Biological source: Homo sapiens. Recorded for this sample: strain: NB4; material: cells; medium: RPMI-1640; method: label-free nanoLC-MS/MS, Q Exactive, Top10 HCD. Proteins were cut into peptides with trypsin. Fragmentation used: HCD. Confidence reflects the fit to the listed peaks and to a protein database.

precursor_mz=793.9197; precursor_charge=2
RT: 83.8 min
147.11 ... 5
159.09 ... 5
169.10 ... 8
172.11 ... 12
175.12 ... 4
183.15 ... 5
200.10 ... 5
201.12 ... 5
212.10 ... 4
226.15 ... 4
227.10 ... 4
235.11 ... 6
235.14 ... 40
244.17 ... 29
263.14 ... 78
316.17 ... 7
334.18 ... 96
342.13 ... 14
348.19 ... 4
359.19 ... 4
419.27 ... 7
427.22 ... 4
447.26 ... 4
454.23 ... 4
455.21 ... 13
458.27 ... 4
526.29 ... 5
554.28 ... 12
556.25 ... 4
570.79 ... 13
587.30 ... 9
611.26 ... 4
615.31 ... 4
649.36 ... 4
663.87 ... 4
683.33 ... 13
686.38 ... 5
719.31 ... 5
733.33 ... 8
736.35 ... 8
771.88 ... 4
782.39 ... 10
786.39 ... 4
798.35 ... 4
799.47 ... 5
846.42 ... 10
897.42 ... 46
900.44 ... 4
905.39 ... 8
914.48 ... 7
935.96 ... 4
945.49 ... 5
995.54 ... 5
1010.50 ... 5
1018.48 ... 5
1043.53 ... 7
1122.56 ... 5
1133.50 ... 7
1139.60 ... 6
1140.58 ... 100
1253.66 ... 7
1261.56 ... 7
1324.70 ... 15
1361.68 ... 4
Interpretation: VYALPEDLVEVN[Deamidated]PK (high)
PTMs: deamidation on N12 | Precursor error: +0.6 ppm | Intensity explained: 68% | Bond coverage: 11 of 13 | From protein: Plastin-2 (LCP1, P13796) | Precursor neutral mass: 1585.825 Da | Order not shown by the fragments: V1-Y2, D7-L8
Assignments:
147.11 ... 5 (y1+)
159.09 ... 5 (?)
169.10 ... 8 (?)
172.11 ... 12 (?)
175.12 ... 4 (?)
183.15 ... 5 (?)
200.10 ... 5 (?)
201.12 ... 5 (?)
212.10 ... 4 (?)
226.15 ... 4 (y2-H2O+)
227.10 ... 4 (int(PE))
235.11 ... 6 (int(YA))
235.14 ... 40 (a2+)
244.17 ... 29 (y2+)
263.14 ... 78 (b2+)
316.17 ... 7 (b3-H2O+)
334.18 ... 96 (b3+)
342.13 ... 14 (int(PED))
348.19 ... 4 (int(YAL))
359.19 ... 4 (y3+)
419.27 ... 7 (a4+)
427.22 ... 4 (?)
447.26 ... 4 (b4+)
454.23 ... 4 (?)
455.21 ... 13 (int(LPED))
458.27 ... 4 (y4+)
526.29 ... 5 (?)
554.28 ... 12 (int(PEDLV))
556.25 ... 4 (?)
570.79 ... 13 (y10++)
587.30 ... 9 (y5+)
611.26 ... 4 (?)
615.31 ... 4 (?)
649.36 ... 4 (?)
663.87 ... 4 (?)
683.33 ... 13 (int(PEDLVE))
686.38 ... 5 (y6+)
719.31 ... 5 (?)
733.33 ... 8 (?)
736.35 ... 8 (?)
771.88 ... 4 (?)
782.39 ... 10 (?)
786.39 ... 4 (?)
798.35 ... 4 (?)
799.47 ... 5 (?)
846.42 ... 10 (?)
897.42 ... 46 (?)
900.44 ... 4 (?)
905.39 ... 8 (?)
914.48 ... 7 (y8+)
935.96 ... 4 (?)
945.49 ... 5 (?)
995.54 ... 5 (?)
1010.50 ... 5 (?)
1018.48 ... 5 (?)
1043.53 ... 7 (y9+)
1122.56 ... 5 (y10-H2O+)
1133.50 ... 7 (?)
1139.60 ... 6 (?)
1140.58 ... 100 (y10+)
1253.66 ... 7 (y11+)
1261.56 ... 7 (?)
1324.70 ... 15 (y12+)
1361.68 ... 4 (?)